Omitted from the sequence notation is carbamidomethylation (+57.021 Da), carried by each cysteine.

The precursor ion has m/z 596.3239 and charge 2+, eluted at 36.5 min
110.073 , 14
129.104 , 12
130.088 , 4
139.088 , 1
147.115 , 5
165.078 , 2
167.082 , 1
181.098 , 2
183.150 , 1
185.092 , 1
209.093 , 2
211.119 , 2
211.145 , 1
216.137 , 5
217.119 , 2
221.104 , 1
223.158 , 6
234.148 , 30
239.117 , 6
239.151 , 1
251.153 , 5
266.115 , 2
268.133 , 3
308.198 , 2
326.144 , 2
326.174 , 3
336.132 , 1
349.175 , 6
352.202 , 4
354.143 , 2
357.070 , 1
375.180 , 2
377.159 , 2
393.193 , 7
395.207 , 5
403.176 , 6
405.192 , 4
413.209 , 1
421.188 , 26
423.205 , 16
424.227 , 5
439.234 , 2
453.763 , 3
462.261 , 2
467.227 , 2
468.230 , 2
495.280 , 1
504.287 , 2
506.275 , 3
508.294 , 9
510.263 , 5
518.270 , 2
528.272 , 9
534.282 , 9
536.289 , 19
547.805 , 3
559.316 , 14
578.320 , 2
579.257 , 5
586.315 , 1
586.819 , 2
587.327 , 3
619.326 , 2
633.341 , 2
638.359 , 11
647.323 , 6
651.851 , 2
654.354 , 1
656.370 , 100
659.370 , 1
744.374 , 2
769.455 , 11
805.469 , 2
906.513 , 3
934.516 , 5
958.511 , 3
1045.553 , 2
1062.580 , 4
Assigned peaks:
147.115: y1
234.148: y2
349.175: y3
462.261: y4
559.316: y5
656.370: y6
769.455: y7
906.513: y8
453.763: y8²⁺
504.287: y9²⁺
547.805: y10²⁺
185.092: b2
423.205: b4
536.289: b5
633.341: b6
958.511: b9
1045.553: b10
129.104: y1-H2O
130.088: y1-NH3
216.137: y2-H2O
217.119: y2-NH3
638.359: y6-H2O
495.280: y9-H2O²⁺
167.082: b2-H2O
268.133: b3-H2O
405.192: b4-H2O
395.207: a4
508.294: a5
587.327: precursor-H2O²⁺
183.150: int(IP-CO)
211.145: int(IP)
221.104: int(TH-H2O)
223.158: int(HI-CO)
239.117: int(TH)
251.153: int(HI)
308.198: int(IPP)
326.174: int(PLD)
352.202: int(THI)
413.209: int(PLDS)
439.234: int(STHI)
510.263: int(PPLDS)
110.073: Imm-H
Sequence: PSTHIPPLDSK (90%)
Chemical formula: C53H86N14O17 | Mass error: +3.1 ppm | Share of listed intensity explained: 72% | Backbone bonds with an ion: 10 of 10 | Protein's organism: Homo sapiens | Observed mass: 1190.633 Da | Residues the ladder does not order: none

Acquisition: Taxonomy: Homo sapiens. The peptide ions were fragmented by HCD.